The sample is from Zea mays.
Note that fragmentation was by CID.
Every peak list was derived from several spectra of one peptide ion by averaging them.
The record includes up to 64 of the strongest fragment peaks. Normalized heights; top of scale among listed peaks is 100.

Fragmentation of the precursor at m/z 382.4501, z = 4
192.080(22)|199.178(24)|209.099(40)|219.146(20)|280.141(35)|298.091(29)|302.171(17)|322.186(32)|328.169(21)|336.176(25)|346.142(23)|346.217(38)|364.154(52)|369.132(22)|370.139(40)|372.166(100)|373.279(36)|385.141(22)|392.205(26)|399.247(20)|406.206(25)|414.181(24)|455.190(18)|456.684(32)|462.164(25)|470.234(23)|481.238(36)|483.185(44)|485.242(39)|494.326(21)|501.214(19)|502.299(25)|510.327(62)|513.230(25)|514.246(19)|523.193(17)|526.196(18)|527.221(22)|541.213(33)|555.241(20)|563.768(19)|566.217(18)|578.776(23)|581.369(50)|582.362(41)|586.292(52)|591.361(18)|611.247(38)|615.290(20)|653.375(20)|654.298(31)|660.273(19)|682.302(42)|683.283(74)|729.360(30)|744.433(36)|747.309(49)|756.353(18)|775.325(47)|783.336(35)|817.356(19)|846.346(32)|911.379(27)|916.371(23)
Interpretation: TAAHC[Carbamidomethyl]IEYAHLIK
Probability: 99%
Ion assignments:
373.28 y3
510.33 y4
541.21 b5
581.37 y5
654.30 b6
744.43 y6
783.34 b7